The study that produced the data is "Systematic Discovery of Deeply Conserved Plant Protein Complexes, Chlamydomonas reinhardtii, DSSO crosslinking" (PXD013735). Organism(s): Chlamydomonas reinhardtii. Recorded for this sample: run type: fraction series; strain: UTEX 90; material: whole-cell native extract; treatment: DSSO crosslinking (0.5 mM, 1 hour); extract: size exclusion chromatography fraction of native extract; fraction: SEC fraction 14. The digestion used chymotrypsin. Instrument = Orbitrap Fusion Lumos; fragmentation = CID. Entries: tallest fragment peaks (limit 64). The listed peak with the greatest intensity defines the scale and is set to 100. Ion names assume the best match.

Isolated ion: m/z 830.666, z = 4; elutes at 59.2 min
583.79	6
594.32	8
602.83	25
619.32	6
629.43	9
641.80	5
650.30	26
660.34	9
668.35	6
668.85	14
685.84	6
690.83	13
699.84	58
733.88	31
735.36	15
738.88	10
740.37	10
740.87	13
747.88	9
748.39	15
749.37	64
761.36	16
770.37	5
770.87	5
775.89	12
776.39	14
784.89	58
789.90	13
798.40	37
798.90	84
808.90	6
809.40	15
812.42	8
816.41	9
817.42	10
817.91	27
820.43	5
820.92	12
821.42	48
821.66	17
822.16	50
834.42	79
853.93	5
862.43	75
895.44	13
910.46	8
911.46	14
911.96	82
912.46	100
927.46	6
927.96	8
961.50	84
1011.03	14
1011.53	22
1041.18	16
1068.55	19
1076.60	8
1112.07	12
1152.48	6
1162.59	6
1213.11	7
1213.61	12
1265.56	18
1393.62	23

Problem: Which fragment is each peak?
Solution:
ion	m/z
y5	629.43
y10	1076.60
y11(2+) +Q	602.83
y12(2+) +D	660.34
y13(2+) +F	733.88
y14(2+) +E	798.40
y16(2+) +AG	862.43
y17(2+) +V	911.96
y18(2+) +V	961.50
y19(2+) +V	1011.03
y20(2+) +D	1068.55
y21(2+) +S	1112.07
y22(2+) +T	1162.59
y23(2+) +T	1213.11
y30(3+)	1041.18
b9	895.44
b13(2+)	650.30
b14(2+) +V	699.84
b15(2+) +V	749.37
b16(2+) +V	798.90
b17(2+) +A	834.42
b19(2+) +GE	927.46
y11-17(2+)	594.32
y15-18(2+)	817.91
b12-18(2+)	583.79
b14-18(2+)	690.83
b15-18(2+)	740.37
b16-18(2+)	789.90
b18-18(2+)	853.93
b15-18(2+) isotope	740.87
y17(2+) isotope	912.46
b19(2+) isotope	927.96
y19(2+) isotope	1011.53
y23(2+) isotope	1213.61

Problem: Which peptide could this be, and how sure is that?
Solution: VVTAAHC[Carbamidomethyl]GVTTSDVVVAGEFDQGSSSEKIQKL 0.99

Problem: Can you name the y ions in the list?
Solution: y5, y10, y11, y12, y13, y14, y16, y17, y18, y19, y20, y21, y22, y23 and y30.

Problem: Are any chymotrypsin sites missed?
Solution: 1: after F20.

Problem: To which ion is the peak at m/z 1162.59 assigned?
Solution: The ion y22(2+) gives the peak at m/z 1162.59; it corresponds to the last 22 residues (TSDVVVAGEFDQGSSSEKIQKL), charge 2+.

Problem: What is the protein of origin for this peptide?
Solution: Chymotrypsinogen A (P00766, Bos taurus), residues 52 to 83.